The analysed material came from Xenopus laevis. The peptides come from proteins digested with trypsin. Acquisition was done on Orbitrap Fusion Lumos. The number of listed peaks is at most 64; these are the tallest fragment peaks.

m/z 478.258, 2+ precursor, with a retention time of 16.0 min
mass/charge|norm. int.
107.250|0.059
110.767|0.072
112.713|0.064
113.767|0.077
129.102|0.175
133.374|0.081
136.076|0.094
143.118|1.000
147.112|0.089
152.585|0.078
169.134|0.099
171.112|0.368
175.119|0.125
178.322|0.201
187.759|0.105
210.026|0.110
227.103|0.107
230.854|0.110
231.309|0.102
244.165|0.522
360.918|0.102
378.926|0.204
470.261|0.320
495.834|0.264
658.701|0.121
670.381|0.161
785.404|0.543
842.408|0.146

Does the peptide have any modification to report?
None.

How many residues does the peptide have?
9 amino acid residues.

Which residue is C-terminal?
K (lysine).

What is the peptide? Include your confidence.
- AVDSLPEPK: 0.99

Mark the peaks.
129.102  y1-H2O
143.118  a2
147.112  y1
171.112  b2
227.103  int PE
244.165  y2
470.261  y4
670.381  y6
785.404  y7

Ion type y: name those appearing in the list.
y1, y2, y4, y6 and y7.

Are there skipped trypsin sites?
No.